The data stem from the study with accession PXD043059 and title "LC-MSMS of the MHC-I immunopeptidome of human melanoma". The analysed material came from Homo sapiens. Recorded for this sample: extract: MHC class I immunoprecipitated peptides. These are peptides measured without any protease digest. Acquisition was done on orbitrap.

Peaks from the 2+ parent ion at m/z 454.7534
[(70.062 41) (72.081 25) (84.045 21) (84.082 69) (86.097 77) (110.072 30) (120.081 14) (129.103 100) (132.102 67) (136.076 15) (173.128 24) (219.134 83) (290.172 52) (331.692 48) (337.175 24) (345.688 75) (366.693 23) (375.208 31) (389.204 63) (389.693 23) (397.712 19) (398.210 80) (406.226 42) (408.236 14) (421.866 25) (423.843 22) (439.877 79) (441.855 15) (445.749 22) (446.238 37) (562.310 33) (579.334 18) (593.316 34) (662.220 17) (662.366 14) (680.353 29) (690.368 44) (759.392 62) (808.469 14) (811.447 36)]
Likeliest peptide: PPRGPGQSL, confident
Modified residues: none
Formula: C39H65N13O12
Theoretical neutral mass: 907.4876 Da
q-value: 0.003
From protein: Mediator of RNA polymerase II transcription subunit 15 (MED15, Q96RN5)
Location: 102-110
Taxon: Homo sapiens
Observed mass: 907.492 Da
Order not fixed by the main ion series: P2-G4, P5-G6
Peak assignments:
[(70.062 41) [?] (72.081 25) [?] (84.045 21) [imm(Q-17)] (84.082 69) [?] (86.097 77) [imm(L/I)] (110.072 30) [?] (120.081 14) [?] (129.103 100) [?] (132.102 67) [y(1)] (136.076 15) [?] (173.128 24) [?] (219.134 83) [y(2)] (290.172 52) [?] (331.692 48) [?] (337.175 24) [b(7)-17^2+] (345.688 75) [b(7)^2+] (366.693 23) [?] (375.208 31) [?] (389.204 63) [b(8)^2+] (389.693 23) [?] (397.712 19) [y(8)-17^2+] (398.210 80) [?] (406.226 42) [y(8)^2+] (408.236 14) [b(4)] (421.866 25) [?] (423.843 22) [?] (439.877 79) [?] (441.855 15) [?] (445.749 22) [prec-18^2+] (446.238 37) [prec-17^2+] (562.310 33) [b(6)] (579.334 18) [?] (593.316 34) [int PRGPGQ] (662.220 17) [?] (662.366 14) [?] (680.353 29) [?] (690.368 44) [b(7)] (759.392 62) [b(8)-18] (808.469 14) [?] (811.447 36) [y(8)]]